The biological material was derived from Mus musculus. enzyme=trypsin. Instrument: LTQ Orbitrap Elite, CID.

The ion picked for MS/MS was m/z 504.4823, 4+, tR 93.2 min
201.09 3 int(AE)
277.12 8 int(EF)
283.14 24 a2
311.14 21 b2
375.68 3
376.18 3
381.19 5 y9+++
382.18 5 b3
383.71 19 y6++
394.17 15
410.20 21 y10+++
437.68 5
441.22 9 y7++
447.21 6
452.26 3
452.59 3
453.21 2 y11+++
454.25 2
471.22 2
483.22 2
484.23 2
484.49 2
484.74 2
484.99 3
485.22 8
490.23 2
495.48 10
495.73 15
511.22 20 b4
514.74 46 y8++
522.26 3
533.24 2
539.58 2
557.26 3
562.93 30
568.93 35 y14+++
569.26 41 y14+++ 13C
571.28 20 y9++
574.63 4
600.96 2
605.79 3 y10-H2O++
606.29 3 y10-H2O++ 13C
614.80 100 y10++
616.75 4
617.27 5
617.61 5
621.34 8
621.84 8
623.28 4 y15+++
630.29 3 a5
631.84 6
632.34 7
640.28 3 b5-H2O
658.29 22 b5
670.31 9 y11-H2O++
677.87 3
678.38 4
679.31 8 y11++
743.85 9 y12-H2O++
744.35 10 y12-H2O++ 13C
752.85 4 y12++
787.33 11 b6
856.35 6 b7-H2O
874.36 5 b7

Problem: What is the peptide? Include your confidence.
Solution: FYAEFESLM[+15.9949]DPSRNHR - 0.99

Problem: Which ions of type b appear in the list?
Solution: b2, b3, b4, b5, b6 and b7.

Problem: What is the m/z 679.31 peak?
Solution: m/z: 679.31 | Ion: y11++ | Description: the last 11 residues (ESLMDPSRNHR), charge 2+